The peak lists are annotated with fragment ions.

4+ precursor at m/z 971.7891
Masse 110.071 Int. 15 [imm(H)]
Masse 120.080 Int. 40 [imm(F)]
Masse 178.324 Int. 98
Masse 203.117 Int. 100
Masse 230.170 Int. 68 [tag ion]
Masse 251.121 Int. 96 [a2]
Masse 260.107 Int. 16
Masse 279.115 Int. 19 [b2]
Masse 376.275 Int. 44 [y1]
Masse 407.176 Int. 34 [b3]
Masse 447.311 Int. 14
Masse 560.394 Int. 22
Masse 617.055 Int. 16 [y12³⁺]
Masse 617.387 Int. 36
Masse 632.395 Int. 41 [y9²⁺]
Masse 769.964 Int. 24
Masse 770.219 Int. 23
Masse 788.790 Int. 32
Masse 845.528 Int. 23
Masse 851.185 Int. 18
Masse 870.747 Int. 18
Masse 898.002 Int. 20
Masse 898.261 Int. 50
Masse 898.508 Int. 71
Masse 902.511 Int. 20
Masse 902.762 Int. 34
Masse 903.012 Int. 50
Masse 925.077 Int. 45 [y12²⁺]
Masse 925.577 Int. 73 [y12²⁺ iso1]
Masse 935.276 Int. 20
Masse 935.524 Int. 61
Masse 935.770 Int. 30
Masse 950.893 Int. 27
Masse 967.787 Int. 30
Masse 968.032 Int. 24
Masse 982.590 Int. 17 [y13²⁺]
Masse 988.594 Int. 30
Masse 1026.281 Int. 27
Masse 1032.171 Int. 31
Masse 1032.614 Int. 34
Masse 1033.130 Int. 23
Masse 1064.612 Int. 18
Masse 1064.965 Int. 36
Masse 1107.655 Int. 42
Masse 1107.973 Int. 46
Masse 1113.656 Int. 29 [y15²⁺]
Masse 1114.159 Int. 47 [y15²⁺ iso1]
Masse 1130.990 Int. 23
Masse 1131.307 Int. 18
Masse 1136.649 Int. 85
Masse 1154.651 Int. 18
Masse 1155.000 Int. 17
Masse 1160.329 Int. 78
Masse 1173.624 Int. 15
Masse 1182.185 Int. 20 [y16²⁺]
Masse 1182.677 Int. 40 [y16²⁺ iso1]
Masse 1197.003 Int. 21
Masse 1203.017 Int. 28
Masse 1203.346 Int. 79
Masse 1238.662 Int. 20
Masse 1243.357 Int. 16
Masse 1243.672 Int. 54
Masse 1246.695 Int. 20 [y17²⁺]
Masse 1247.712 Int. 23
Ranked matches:
  FMQASEDLLK(tmt)EHYVDLK(tmt)DRPFFAGLVK(tmt) (0.90)
Mods: a TMT 6/10/11-plex tag on K10, a TMT 6/10/11-plex tag on K17 and a TMT 6/10/11-plex tag on K27 | Molecular formula: C172[13C]12H286N39[15N]3O47S | Calculated monoisotopic mass: 3883.1315 Da | Mass error: -1.1 ppm | Intensity explained: 29% | Bond coverage: 9 of 26 | Precursor neutral mass: 3883.127 Da

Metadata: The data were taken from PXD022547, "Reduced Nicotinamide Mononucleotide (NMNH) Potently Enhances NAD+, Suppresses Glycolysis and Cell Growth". Species of origin: Homo sapiens. Conditions of this sample: material: cultured cells. The proteins had been digested by trypsin. Acquired on Orbitrap Fusion Lumos with HCD.